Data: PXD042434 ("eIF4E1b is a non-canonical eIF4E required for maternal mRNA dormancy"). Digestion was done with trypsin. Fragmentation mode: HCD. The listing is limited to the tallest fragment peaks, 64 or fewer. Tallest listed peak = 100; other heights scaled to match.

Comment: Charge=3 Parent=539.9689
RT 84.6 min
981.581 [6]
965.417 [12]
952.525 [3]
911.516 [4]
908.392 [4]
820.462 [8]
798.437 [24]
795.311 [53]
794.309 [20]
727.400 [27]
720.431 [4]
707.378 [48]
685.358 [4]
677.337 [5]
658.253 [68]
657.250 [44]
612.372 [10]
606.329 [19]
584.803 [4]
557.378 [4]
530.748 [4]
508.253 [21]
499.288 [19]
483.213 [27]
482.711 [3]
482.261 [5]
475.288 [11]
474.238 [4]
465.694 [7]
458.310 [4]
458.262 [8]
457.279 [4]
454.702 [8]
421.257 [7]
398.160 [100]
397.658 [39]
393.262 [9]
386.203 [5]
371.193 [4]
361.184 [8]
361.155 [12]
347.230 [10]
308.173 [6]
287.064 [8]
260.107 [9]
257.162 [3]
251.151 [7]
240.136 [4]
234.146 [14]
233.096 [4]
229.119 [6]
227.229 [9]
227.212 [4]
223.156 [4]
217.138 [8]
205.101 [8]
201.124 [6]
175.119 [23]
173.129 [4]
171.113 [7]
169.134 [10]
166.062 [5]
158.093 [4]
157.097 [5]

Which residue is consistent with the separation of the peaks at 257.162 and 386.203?
The residue matching the gap of 129.041 is glutamate (E), residue mass 129.043.

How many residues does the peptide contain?
The peptide is 14 residues long.

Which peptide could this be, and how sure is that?
KQELIDALTMQLSK
Match confidence: 99%

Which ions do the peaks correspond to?
y2	234.146
b2-NH3	240.136
b2	257.162
y3	347.230
internal-TMQ	361.155
internal-QEL	371.193
b3	386.203
y4-H2O	457.279
y4-NH3	458.262
internal-LTMQ	474.238
y4	475.288
b4-NH3	482.261
b4	499.288
y5	606.329
b5	612.372
y6	707.378
b6	727.400
b7	798.437
y7	820.462
b8	911.516

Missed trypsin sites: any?
Uncut after K1; total 1.

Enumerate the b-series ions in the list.
b2, b3, b4, b5, b6, b7 and b8.

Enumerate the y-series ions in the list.
y2, y3, y4, y5, y6 and y7.

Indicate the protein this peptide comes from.
X-ray repair cross-complementing protein 6 isoform X1 (xrcc6, A0AC58GUY6), residues 597 to 610.